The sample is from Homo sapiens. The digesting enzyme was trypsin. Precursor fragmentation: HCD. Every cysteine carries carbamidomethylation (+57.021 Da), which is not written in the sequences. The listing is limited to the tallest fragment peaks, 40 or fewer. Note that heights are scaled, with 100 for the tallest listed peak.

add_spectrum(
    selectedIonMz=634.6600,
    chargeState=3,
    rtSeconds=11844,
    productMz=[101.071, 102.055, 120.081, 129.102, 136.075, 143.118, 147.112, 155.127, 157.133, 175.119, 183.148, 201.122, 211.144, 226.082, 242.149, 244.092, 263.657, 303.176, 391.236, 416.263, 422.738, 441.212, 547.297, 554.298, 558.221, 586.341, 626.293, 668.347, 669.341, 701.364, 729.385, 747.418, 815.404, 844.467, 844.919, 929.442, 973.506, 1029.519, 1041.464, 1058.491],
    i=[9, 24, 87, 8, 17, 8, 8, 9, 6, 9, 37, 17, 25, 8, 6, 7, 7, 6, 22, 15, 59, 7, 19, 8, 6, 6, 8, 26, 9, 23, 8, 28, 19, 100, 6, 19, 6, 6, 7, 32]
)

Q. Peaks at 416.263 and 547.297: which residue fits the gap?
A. The spacing of 131.034 matches methionine (M), whose residue mass is 131.040.

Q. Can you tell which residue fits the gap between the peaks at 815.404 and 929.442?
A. Measured gap 114.038 versus residue mass 114.043: a match to asparagine (N).

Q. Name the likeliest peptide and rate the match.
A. IPM(ox)PVNFNEPLSMLQR (confidence 99%)

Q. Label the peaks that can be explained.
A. 101.071 -> immonium Q | 102.055 -> immonium E | 120.081 -> immonium F | 175.119 -> y1 | 183.148 -> a2 | 201.122 -> int LS | 211.144 -> b2 | 226.082 -> int NE-H2O | 242.149 -> int LQ | 244.092 -> int NE | 303.176 -> y2 | 416.263 -> y3 | 422.738 -> y7^2 | 441.212 -> int PM(ox)PV | 547.297 -> y4 | 554.298 -> b5 | 668.347 -> b6 | 747.418 -> y6 | 815.404 -> b7 | 844.467 -> y7 | 929.442 -> b8 | 973.506 -> y8 | 1041.464 -> b9-NH3 | 1058.491 -> b9

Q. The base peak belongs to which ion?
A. Assignment for m/z 844.467: y7, i.e. the last 7 residues (PLSMLQR), charge 1+.

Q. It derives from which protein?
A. Oxysterol-binding protein 1 (OSBP, P22059), residues 434 to 449; number of other genes with the same peptide: 1.

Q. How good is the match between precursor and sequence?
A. Using the theoretical m/z of 634.6586, one obtains an error of +2.2 ppm.